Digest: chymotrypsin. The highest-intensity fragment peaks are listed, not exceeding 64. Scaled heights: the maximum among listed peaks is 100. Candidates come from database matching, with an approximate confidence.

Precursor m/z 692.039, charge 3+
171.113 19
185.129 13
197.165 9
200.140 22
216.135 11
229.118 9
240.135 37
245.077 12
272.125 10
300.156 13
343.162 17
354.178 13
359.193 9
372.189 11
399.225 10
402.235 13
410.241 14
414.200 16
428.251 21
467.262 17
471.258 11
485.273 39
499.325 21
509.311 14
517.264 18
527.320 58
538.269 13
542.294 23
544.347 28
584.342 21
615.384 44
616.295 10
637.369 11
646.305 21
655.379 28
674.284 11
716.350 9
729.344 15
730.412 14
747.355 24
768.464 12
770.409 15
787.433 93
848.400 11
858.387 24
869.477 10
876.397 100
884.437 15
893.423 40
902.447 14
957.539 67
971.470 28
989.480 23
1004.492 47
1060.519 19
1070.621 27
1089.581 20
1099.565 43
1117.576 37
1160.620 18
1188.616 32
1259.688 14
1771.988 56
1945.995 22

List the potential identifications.
KSSVDETEKLAVGDAKLGNL [99%]

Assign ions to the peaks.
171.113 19 internal AV
185.129 13 internal LA
197.165 9 ?
200.140 22 internal AK
216.135 11 b2+
229.118 9 y2-NH3+
240.135 37 ?
245.077 12 internal DE
272.125 10 internal VGD
300.156 13 ?
343.162 17 internal AVGD
354.178 13 ?
359.193 9 internal TEK
372.189 11 internal GDAK
399.225 10 y4-NH3+
402.235 13 b4+
410.241 14 ?
414.200 16 ?
428.251 21 internal DAKL
467.262 17 ?
471.258 11 ?
485.273 39 ?
499.325 21 ?
509.311 14 ?
517.264 18 b5+
527.320 58 y5-NH3+
538.269 13 ?
542.294 23 ?
544.347 28 y5+
584.342 21 ?
615.384 44 y6+
616.295 10 ?
637.369 11 ?
646.305 21 b6+
655.379 28 y13-H2O++
674.284 11 ?
716.350 9 ?
729.344 15 b7-H2O+
730.412 14 y7+
747.355 24 b7+
768.464 12 ?
770.409 15 y8-NH3+
787.433 93 y8+
848.400 11 a8+
858.387 24 b8-H2O+
869.477 10 y9-NH3+
876.397 100 b8+
884.437 15 ?
893.423 40 ?
902.447 14 ?
957.539 67 y10+
971.470 28 ?
989.480 23 ?
1004.492 47 b9+
1060.519 19 ?
1070.621 27 y11+
1089.581 20 a10+
1099.565 43 b10-H2O+
1117.576 37 b10+
1160.620 18 a11+
1188.616 32 b11+
1259.688 14 ?
1771.988 56 ?
1945.995 22 ?